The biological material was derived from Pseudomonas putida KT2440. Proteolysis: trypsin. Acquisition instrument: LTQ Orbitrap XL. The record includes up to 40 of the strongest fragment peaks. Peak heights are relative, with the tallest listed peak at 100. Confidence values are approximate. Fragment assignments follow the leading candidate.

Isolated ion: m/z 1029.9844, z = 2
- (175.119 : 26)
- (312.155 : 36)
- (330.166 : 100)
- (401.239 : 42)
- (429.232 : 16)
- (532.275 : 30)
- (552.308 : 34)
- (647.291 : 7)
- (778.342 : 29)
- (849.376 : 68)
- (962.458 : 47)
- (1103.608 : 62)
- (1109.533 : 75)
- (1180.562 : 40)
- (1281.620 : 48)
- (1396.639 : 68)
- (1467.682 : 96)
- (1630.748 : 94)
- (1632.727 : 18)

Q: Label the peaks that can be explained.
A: 175.119: y1, 532.275: y4, 647.291: y5, 778.342: y6, 849.376: y7, 962.458: y8, 1109.533: y9, 1180.562: y10, 1396.639: y12, 1467.682: y13, 1630.748: y14, 330.166: b3, 429.232: b4, 1281.620: b12, 312.155: b3-H2O, 401.239: a4

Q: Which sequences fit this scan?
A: LTDVYADTAFLAMDLEDR (prob. 99%)

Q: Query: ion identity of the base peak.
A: The signal at m/z 330.166 corresponds to b3, namely the first 3 residues (LTD), charge 1+.